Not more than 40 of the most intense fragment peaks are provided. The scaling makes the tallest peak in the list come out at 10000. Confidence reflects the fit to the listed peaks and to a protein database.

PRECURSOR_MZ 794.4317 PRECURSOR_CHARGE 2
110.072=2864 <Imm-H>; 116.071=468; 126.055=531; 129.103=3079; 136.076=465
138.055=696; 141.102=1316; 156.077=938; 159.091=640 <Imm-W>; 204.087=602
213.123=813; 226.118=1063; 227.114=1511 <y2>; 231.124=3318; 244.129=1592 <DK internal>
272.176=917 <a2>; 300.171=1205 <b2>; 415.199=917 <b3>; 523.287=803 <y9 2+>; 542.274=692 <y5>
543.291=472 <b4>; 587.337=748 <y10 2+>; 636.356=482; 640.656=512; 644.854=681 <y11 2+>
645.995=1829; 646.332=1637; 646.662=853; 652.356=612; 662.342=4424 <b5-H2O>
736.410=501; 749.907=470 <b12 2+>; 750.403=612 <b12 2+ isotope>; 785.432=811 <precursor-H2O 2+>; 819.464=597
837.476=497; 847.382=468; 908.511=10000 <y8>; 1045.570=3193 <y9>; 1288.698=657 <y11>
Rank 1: LWDKHPIRPFAHA
How sure: 99%
Competing matches: n/a
Modifications: none
Chemical formula: C76H110N22O16
Theoretical neutral mass: 1586.8470 Da
Bonds covered: 7 of 12
From protein: Myofilin (HERILL_LOCUS15006, A0A7R8V4S6)
Protein positions: 332-344
Order taken from the database: L1-W2, P6-R8, P9-A11

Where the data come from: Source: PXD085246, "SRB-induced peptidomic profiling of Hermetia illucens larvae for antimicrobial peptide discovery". The sample was obtained from Hermetia illucens. Sample details: material: whole larvae; time: fifth-instar larvae, 24 h after challenge; treatment: untreated control; extract: 8 M urea lysate, ultrafiltration filtrate (peptides). Digestion: none; peptides measured without protease treatment. The instrument was Q Exactive HF-X, and the fragmentation method was HCD.